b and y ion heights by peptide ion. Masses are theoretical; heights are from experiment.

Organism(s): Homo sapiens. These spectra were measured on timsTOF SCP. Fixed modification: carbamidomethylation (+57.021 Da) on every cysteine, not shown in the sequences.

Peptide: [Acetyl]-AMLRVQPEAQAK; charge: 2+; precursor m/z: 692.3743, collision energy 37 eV
346.208 = 767 y3,
417.246 = 999 y4,
546.288 = 722 y5,
613.349 = 401 b5,
643.341 = 330 y6,
741.408 = 598 b6,
771.400 = 500 y7,
838.460 = 428 b7,
967.503 = 490 b8,
1038.540 = 767 b9,
1139.653 = 518 y10,
1166.599 = 518 b10

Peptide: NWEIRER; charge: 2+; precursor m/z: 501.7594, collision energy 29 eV
301.130 = 793 b2,
304.162 = 610 y2,
430.172 = 676 b3,
460.263 = 654 y3,
573.347 = 507 y4,
699.357 = 485 b5,
702.389 = 999 y5,
828.400 = 992 b6

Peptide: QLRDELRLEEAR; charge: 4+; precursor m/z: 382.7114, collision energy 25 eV
246.156 = 299 y2,
375.199 = 523 y3,
378.206 = 759 b6^2,
387.217 = 999 y6^2,
398.251 = 155 b3,
443.759 = 486 y7^2,
504.241 = 716 y4,
508.280 = 534 y8^2,
565.794 = 956 y9^2,
617.325 = 176 y5,
755.405 = 187 b6

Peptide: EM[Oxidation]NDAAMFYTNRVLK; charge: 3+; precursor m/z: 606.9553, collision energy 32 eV
391.128 = 653 b3,
447.264 = 960 y7^2,
515.366 = 605 y4,
520.798 = 999 y8^2,
586.318 = 86 y9^2,
621.837 = 951 y10^2,
629.409 = 644 y5,
648.229 = 519 b6,
657.355 = 586 y11^2,
714.869 = 913 y12^2,
730.457 = 547 y6,
771.890 = 989 y13^2,
845.408 = 759 y14^2,
893.520 = 442 y7,
1040.589 = 528 y8

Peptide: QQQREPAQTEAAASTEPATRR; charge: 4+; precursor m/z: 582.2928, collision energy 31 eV
459.244 = 858 y8^2,
530.281 = 902 y10^2,
565.799 = 365 y11^2,
600.358 = 716 y5,
670.327 = 358 b5,
680.844 = 999 y13^2,
729.400 = 544 y6,
780.392 = 693 y15^2

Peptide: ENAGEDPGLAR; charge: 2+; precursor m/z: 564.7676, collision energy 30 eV
244.093 = 88 b2,
246.156 = 75 y2,
315.130 = 81 b3,
359.240 = 93 y3,
372.151 = 51 b4,
416.262 = 88 y4,
501.194 = 38 b5,
513.314 = 999 y5,
616.221 = 73 b6,
628.341 = 186 y6,
757.384 = 120 y7,
770.295 = 102 b8,
814.405 = 426 y8,
883.379 = 59 b9,
885.442 = 192 y9,
954.416 = 80 b10